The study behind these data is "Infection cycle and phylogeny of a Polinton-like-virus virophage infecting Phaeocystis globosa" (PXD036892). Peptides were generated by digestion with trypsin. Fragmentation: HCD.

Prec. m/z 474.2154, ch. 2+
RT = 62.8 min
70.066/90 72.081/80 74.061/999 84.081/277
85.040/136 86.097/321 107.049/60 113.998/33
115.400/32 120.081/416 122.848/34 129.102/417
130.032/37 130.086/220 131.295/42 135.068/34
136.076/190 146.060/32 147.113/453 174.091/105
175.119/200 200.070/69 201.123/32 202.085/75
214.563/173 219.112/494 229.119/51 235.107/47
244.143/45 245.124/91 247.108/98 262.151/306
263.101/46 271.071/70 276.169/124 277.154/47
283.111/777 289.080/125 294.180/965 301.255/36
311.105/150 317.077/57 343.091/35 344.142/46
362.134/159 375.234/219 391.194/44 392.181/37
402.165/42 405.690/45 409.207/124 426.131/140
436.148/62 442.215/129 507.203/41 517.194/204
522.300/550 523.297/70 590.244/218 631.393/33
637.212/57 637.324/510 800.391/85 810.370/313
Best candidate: M(+15.99)YDFLSR
Est. probability: 90%
Formula: C42H62N10O13S; Explained intensity: 39%; Protein: Large ribosomal subunit protein uL5c (rpl5, A0A891ZQ80); Neutral mass: 946.416 Da
Labelled peaks:
283.111 a2
522.300 y4
637.324 y5
120.081 F immonium
86.097 L/I immonium
262.151 y2
375.234 y3
175.119 y1
136.076 Y immonium
362.134 b3-CH4SO
311.105 b2
426.131 b3
442.215 prec-CH4SO++
247.108 b2-CH4SO
245.124 y2-NH3
800.391 y6
244.143 y2-H2O